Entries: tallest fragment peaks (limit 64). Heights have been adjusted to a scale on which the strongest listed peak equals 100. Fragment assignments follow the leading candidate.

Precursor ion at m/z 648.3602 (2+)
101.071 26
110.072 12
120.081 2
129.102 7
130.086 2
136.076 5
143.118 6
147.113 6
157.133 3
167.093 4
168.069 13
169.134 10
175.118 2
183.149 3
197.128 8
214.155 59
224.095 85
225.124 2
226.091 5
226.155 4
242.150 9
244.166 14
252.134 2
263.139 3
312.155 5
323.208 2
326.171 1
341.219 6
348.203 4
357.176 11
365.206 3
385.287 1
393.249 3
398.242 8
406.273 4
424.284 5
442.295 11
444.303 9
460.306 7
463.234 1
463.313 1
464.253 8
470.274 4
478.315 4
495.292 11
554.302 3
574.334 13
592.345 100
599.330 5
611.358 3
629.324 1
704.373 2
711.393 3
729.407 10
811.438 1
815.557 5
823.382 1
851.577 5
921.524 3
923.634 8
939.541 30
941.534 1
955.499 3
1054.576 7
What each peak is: {"y1": 147.113, "y2": 244.166, "y3": 341.219, "y4": 398.242, "y5": 495.292, "y6": 592.345, "y7": 729.407, "y7++": 365.206, "y9": 939.541, "y9++": 470.274, "y10": 1054.576, "b2": 242.150, "b3": 357.176, "b6": 704.373, "b9": 955.499, "y1-H2O": 129.102, "y1-NH3": 130.086, "y2-H2O": 226.155, "y3-H2O": 323.208, "a1": 101.071, "a2": 214.155, "internal-PPG": 252.134, "internal-LDP": 326.171, "internal-PLH": 348.203, "internal-DPLH": 463.234, "internal-PLHPPG": 599.330, "Imm-H": 110.072}
Candidates:
- [Carbamidomethyl]-ALDPLHPPGPPK (70%)
Measured neutral mass: 1294.706 Da

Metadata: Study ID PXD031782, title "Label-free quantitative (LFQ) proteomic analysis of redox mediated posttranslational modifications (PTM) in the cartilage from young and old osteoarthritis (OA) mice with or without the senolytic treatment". Origin (species): Mus musculus. The enzyme used for digestion was trypsin. Which instrument? Q Exactive HF.